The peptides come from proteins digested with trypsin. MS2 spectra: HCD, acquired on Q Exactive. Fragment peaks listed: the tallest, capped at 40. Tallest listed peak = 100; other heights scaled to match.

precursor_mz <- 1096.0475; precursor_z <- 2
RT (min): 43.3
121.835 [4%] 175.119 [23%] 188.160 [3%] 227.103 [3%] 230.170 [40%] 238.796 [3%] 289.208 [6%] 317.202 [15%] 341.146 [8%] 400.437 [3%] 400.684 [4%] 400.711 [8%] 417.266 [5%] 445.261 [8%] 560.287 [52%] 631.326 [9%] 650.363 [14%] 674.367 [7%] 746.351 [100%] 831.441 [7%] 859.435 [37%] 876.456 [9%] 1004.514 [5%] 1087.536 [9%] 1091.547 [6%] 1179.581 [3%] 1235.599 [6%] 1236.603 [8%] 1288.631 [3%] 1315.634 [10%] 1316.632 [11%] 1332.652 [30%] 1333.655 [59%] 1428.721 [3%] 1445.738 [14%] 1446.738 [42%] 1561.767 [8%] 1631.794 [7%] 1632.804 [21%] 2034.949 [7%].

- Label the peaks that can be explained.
  746.35 b5; 560.29 b3; 230.17 intact tag; 859.44 b6; 1332.65 y13; 175.12 y1; 317.20 b1; 1445.74 y14; 650.36 y5; 1316.63 b12 isotope; 1315.63 b12; 876.46 y7; 1087.54 precursor-NH3++; 631.33 b4; 1236.60 y12 isotope; 341.15 internal-PEN; 445.26 b2; 1631.79 y16; 831.44 a6; 289.21 a1; 1091.55 y10; 1235.60 y12; 417.27 a2; 1004.51 y9; 1428.72 y14-NH3; 227.10 internal-PE

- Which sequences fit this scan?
  1) [TMT6plex]-SQDADLPGSSGAPENLTFR 99%

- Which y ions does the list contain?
  y1, y5, y7, y9, y10, y12, y13, y14 and y16.